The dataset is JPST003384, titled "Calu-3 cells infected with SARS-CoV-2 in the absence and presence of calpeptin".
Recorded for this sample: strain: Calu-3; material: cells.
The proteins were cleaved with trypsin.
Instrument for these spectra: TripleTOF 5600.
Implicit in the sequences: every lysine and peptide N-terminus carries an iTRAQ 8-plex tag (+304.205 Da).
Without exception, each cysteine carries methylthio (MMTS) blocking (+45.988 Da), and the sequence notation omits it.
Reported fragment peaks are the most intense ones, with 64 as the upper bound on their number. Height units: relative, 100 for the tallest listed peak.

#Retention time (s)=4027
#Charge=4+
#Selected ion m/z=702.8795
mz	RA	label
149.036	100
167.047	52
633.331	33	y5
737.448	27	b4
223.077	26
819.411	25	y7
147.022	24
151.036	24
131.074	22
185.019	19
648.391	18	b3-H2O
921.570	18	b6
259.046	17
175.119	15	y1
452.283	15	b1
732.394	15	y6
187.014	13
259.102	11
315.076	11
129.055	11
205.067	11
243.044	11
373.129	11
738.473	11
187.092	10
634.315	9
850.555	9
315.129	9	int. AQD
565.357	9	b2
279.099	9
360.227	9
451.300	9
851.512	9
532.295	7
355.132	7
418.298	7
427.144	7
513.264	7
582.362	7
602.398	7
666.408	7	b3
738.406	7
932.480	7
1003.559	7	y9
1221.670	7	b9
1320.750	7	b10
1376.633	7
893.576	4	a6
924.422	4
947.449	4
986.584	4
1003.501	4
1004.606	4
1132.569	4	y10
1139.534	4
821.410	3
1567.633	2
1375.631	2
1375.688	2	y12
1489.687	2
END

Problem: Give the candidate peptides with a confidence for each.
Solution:
  FLTALAQDGVINEEALSVTELDR (almost certain)